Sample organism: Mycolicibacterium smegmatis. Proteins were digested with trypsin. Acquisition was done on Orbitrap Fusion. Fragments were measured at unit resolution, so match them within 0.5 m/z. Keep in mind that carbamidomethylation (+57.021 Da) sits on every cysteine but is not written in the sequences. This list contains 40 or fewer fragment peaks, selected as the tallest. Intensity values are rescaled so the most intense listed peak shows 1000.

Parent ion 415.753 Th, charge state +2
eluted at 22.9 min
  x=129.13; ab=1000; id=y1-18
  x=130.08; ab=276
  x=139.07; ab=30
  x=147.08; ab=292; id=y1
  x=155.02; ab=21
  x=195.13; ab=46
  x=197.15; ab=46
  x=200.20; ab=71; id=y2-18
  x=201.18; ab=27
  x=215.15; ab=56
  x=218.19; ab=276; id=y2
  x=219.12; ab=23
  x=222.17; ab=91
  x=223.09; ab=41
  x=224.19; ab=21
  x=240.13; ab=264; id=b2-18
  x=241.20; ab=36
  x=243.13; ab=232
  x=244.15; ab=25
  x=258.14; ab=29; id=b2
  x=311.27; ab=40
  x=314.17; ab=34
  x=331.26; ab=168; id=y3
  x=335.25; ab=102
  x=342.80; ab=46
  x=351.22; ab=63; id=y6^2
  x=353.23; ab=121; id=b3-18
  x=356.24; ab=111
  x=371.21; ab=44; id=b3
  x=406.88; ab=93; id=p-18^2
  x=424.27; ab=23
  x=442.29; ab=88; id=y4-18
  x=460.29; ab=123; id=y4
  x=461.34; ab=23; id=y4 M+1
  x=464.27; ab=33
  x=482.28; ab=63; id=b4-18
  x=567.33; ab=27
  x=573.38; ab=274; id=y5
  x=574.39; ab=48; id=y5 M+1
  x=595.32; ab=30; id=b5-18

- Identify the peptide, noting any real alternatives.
  EKLELAK (prob. 0.99)

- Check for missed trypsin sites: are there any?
  Missed sites: 1, after K2.

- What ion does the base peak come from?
  m/z 129.13 is due to y1-18, that is, the last residue (K), charge 1+ after loss of water.

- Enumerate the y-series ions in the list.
  y1, y2, y3, y4, y5 and y6.

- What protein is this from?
  Propionyl-CoA carboxylase beta chain (MSMEG_6391, A0R616), residues 15 to 21.